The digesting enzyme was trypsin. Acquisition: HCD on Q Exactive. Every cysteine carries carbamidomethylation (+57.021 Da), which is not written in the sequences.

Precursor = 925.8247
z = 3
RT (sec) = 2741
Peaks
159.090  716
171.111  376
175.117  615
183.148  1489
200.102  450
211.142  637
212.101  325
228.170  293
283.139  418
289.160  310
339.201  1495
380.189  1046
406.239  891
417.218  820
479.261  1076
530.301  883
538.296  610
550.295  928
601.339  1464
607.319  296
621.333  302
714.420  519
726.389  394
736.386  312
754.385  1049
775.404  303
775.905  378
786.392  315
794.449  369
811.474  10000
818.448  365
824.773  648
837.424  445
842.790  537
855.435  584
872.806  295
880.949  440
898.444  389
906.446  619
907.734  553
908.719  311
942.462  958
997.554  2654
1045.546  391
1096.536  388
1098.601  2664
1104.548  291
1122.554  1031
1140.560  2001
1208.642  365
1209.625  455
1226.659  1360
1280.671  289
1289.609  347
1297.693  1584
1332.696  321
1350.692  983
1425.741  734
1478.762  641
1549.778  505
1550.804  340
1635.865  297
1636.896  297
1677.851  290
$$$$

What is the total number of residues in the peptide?
Residue count: 25.

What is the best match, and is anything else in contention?
EIHVAGFTSPTPIQAQTWPIALQNR - confident, 99%

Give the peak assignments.
mz,ion
159.090,imm. W
171.111,int VA
175.117,y1
183.148,int PI-CO
200.102,int QA
211.142,int PI
289.160,y2
339.201,int PIQ
380.189,b3
406.239,y7^2+
417.218,y3
479.261,b4
530.301,y4
538.296,int PIQAQ
550.295,b5
601.339,y5
607.319,b6
714.420,y6
726.389,a7
754.385,b7
775.404,b15^2+
775.905,b15^2+ 13C
794.449,y7-NH3
811.474,y7
818.448,y14^2+
837.424,b8-H2O
855.435,b8
880.949,b17-H2O^2+
942.462,b9
997.554,y8
1098.601,y9
1122.554,b11-H2O
1140.560,b11
1208.642,y10-H2O
1209.625,y10-NH3
1226.659,y10
1280.671,y11-NH3
1297.693,y11
1332.696,b13-H2O
1350.692,b13
1425.741,y12
1478.762,b14
1549.778,b15
1635.865,y14
1677.851,b16

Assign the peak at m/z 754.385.
The peak at m/z 754.385 is the ion b7, which here means the first 7 residues (EIHVAGF), charge 1+.

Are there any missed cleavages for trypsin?
There are none.